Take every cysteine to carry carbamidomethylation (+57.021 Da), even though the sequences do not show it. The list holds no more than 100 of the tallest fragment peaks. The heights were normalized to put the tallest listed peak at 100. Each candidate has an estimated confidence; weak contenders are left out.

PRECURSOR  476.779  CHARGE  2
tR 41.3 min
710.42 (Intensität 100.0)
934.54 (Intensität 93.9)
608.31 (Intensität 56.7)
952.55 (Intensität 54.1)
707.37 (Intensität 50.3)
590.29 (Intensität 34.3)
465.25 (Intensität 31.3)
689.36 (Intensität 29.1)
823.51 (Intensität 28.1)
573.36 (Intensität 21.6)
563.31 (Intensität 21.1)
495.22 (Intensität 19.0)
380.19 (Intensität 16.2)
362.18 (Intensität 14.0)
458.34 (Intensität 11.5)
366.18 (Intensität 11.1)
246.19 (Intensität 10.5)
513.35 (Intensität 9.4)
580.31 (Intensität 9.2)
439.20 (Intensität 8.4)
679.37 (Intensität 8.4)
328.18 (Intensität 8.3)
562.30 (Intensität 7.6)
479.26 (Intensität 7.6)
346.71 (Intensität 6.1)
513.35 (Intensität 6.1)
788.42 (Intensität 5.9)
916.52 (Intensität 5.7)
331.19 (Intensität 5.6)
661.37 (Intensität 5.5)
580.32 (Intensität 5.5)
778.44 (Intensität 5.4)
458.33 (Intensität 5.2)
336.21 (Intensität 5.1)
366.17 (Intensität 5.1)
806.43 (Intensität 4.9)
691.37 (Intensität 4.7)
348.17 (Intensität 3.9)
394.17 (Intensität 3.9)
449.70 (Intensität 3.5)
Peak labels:
| m/z | ion |
|---|---|
| 246.19 | y2 |
| 346.71 | y6-H2O++ |
| 362.18 | b3-H2O |
| 366.18 | int(LHD) |
| 380.19 | b3 |
| 458.34 | y4 |
| 465.25 | int(HDLV) |
| 479.26 | int(LHDL) |
| 495.22 | b4 |
| 573.36 | y5 |
| 580.31 | a5 |
| 590.29 | b5-H2O |
| 608.31 | b5 |
| 679.37 | a6 |
| 689.36 | b6-H2O |
| 707.37 | b6 |
| 710.42 | y6 |
| 806.43 | b7 |
| 823.51 | y7 |
| 952.55 | prec |
Possible sequences:
#1 ELHDLVVK | very high, 99%
Modified residues: none
Elemental formula: C43H73N11O13
Bonds covered: 7 of 7
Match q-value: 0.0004
Neutral mass: 951.543 Da
Residues whose order the peaks leave open: none

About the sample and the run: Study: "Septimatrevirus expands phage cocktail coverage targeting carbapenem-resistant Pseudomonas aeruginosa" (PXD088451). Proteins were cut into peptides with trypsin. MS/MS acquired on timsTOF HT.